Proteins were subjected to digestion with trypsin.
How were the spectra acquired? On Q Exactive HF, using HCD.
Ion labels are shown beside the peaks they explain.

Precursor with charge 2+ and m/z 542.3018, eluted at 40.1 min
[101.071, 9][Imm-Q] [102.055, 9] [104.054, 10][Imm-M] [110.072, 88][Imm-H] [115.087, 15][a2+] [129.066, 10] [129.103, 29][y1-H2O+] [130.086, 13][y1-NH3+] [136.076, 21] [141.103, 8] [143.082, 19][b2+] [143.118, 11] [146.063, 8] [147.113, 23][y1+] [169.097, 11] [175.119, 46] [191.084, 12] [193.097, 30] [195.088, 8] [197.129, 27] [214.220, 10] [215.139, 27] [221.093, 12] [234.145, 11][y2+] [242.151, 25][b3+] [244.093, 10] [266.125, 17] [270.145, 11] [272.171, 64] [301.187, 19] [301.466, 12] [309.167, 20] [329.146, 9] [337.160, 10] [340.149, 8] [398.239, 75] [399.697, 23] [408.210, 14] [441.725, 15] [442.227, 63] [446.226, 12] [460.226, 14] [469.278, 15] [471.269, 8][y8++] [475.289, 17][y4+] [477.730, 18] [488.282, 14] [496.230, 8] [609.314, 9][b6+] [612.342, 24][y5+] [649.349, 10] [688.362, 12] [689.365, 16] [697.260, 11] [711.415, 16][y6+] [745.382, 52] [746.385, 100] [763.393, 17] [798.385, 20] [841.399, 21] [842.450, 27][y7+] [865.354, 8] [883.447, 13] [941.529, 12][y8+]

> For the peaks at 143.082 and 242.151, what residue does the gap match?
They sit 99.069 apart, and that matches valine (V) (residue mass 99.068).

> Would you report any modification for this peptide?
No, there is none to report.

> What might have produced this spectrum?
{"AAVMVHQLSK": "99%"}

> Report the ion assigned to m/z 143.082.
Identity of m/z 143.082: b2+ - the first 2 residues (AA), charge 1+.

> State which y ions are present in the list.
y1, y2, y4, y5, y6, y7 and y8.